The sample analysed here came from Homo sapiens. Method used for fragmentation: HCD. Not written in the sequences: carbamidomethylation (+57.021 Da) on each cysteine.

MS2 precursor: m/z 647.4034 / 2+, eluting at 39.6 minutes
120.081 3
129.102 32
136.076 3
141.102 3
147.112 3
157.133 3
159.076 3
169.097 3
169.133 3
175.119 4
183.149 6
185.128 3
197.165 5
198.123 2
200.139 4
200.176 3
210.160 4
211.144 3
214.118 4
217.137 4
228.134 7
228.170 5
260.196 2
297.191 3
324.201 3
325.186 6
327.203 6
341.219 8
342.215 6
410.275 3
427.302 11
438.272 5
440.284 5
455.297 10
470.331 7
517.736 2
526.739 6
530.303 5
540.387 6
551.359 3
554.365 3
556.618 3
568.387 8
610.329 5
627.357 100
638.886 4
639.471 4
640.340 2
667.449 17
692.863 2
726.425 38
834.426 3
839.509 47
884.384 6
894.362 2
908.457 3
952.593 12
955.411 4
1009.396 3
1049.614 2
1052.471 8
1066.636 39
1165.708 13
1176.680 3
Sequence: KVNILVPGAGLGR - confident, 99%
Modified residues: none
Monoisotopic mass: 1292.7929 Da
Precursor error: -0.5 ppm
Intensity explained: 73%
Bond coverage: 8 of 12
Organism: Homo sapiens
Observed mass: 1292.792 Da
Order not shown by the fragments: G8-G12
Matched peaks: {"y1": 175.119, "y6": 530.303, "y7": 627.357, "y8": 726.425, "y9": 839.509, "y10": 952.593, "y11": 1066.636, "y12": 1165.708, "b2": 228.170, "b3": 342.215, "b4": 455.297, "b5": 568.387, "b6": 667.449, "y7-NH3": 610.329, "y11-NH3": 1049.614, "b2-H2O": 210.160, "b2-NH3": 211.144, "b3-H2O": 324.201, "b3-NH3": 325.186, "b4-NH3": 438.272, "b5-NH3": 551.359, "a2": 200.176, "a4": 427.302, "a5": 540.387, "parent-NH3++": 638.886, "int. NI-CO": 200.139, "int. VN": 214.118, "int. NI": 228.134, "int. VNI": 327.203, "int. NIL": 341.219, "int. VNIL": 440.284}